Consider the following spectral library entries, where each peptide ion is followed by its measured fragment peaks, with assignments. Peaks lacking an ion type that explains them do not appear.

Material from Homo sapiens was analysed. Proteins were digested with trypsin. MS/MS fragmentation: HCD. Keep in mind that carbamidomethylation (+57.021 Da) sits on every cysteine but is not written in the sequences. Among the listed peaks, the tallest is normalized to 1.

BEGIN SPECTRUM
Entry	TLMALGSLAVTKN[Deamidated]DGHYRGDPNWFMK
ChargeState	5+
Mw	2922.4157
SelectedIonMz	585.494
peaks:
picco 104.05: 0.29 <imm M>
picco 110.07: 0.02 <imm H>
picco 120.08: 0.23 <imm F>
picco 129.10: 0.12 <y1-H2O>
picco 130.09: 0.03 <y1-NH3>
picco 136.08: 0.08 <imm Y>
picco 143.12: 0.07 <internal LG-CO>
picco 147.11: 0.06 <y1>
picco 157.13: 0.17 <internal AL-CO>
picco 159.09: 0.05 <imm W>
picco 171.11: 0.04 <internal LG>
picco 173.13: 0.03 <internal SL-CO>
picco 175.09: 0.26 <internal MA-CO>
picco 185.13: 0.09 <internal AL>
picco 187.14: 1.00 <a2>
picco 201.12: 0.05 <internal SL>
picco 203.08: 0.25 <internal MA>
picco 215.14: 0.35 <b2>
picco 217.14: 0.03 <internal LM-CO>
picco 230.15: 0.03 <internal TK>
picco 240.13: 0.04 <internal LGS-H2O>
picco 245.13: 0.02 <internal LM>
picco 258.14: 0.04 <internal LGS>
picco 278.15: 0.04 <y2>
picco 316.17: 0.04 <internal LMA>
picco 329.18: 0.05 <internal ALGS>
picco 346.18: 0.04 <b3>
picco 417.22: 0.02 <b4>
picco 425.22: 0.02 <y3>
picco 656.30: 0.03 <y16^3>
picco 689.32: 0.04 <y17^3>
picco 713.00: 0.08 <y18^3>
picco 750.69: 0.03 <y19^3>
picco 754.35: 0.05 <y12^2>
picco 754.85: 0.05 <y12^2 13C>
picco 779.71: 0.04 <y20^3>
picco 798.72: 0.30 <y21^3>
picco 811.86: 0.05 <y13^2>
picco 822.39: 0.09 <y6>
picco 836.41: 0.19 <y22^3>
picco 860.09: 0.11 <y23^3>
picco 869.37: 0.07 <y14^2>
picco 933.43: 0.03 <y15^2>
picco 983.95: 0.05 <y16^2>
picco 984.45: 0.07 <y16^2 13C>
picco 1033.48: 0.03 <y17^2>
picco 1069.00: 0.02 <y18^2>
END SPECTRUM
Confidence: 0.99